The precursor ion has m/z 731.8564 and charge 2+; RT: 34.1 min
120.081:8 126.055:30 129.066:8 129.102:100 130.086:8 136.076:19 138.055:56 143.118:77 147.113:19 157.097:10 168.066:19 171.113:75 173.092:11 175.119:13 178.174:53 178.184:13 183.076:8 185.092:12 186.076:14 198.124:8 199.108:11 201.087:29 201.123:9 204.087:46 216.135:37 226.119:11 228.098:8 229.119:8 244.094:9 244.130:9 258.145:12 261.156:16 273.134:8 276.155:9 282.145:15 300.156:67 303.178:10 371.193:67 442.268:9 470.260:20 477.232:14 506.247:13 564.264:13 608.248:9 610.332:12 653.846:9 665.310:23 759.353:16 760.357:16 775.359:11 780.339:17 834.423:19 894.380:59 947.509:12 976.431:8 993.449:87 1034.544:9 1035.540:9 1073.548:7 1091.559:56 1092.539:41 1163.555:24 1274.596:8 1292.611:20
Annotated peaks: 147.113 y(1) +K, 261.156 y(2) +N, 477.232 y(4) +SE, 564.264 y(5) +S, 665.310 y(6) +T, 780.339 y(7) +D, 894.380 y(8) +N, 993.449 y(9) +V, 1163.555 y(11) +AV, 171.113 b(2) +AV, 300.156 b(3) +E, 371.193 b(4) +A, 470.260 b(5) +V, 129.102 y(1)-H2O, 130.086 y(1)-NH3, 244.130 y(2)-NH3, 976.431 y(9)-NH3, 1274.596 y(12)-H2O, 282.145 b(3)-H2O, 143.118 a(2), 442.268 a(5), 173.092 int EA-CO, 183.076 int EA-H2O, 201.087 int EA, 201.123 int VE-CO, 229.119 int VE, 244.094 int EN
ID: AVEAVVNDTSSENK
Posterior probability: 0.99
Chemical formula: C59H99N17O26; Theoretical neutral mass: 1461.6947 Da; Source protein: HEAT repeat-containing protein 5B (Heatr5b, Q8C547); Location: 391-404; Organism: Mus musculus; Order taken from the database: A1-V2, S11-E12

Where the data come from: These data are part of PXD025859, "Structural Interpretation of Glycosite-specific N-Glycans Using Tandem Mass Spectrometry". The sample: organism: Mus musculus; material: brain; treatment: hexosaminidase. Peptides were produced with trypsin as the protease. These are HCD spectra acquired on Orbitrap Fusion Lumos.